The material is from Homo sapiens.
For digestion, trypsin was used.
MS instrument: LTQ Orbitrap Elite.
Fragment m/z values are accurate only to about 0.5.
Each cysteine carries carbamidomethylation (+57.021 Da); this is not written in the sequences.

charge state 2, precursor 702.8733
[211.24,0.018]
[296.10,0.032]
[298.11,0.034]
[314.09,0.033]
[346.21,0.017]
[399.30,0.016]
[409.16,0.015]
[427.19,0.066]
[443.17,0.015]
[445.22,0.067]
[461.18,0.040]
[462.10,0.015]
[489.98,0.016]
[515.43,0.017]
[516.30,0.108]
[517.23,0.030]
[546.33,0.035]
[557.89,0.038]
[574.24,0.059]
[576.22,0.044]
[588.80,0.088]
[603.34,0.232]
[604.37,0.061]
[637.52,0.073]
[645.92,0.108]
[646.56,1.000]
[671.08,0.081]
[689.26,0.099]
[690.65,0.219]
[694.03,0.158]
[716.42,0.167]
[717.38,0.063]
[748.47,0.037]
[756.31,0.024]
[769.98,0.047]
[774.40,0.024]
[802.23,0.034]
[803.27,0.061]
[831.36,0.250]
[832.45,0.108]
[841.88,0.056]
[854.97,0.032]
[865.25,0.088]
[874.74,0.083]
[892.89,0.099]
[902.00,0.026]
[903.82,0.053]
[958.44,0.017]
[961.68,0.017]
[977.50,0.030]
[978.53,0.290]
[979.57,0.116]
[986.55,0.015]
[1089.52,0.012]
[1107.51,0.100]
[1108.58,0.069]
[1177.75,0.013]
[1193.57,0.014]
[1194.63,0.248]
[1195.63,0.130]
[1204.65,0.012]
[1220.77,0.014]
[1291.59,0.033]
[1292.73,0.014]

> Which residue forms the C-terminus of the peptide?
The residue is arginine (R).

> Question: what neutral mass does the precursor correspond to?
Subtract 1.00728 from the m/z and multiply the result by 2: 1403.732 Da.

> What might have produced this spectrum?
LPSEFDLSAFLR(+10.01)
How sure: near certain
Lower-ranked matches: none in contention

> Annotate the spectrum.
409.16 -> b4-H2O; 427.19 -> b4; 445.22 -> y3; 516.30 -> y4; 517.23 -> y4 isotope; 546.33 -> a5; 574.24 -> b5; 588.80 -> y10-H2O^2; 603.34 -> y5; 604.37 -> y5 isotope; 646.56 -> y11^2; 689.26 -> b6; 694.03 -> parent-H2O^2; 716.42 -> y6; 717.38 -> y6 isotope; 774.40 -> a7; 802.23 -> b7; 831.36 -> y7; 832.45 -> y7 isotope; 978.53 -> y8; 979.57 -> y8 isotope; 1107.51 -> y9 or b10; 1194.63 -> y10; 1195.63 -> y10 isotope; 1291.59 -> y11; 1292.73 -> y11 isotope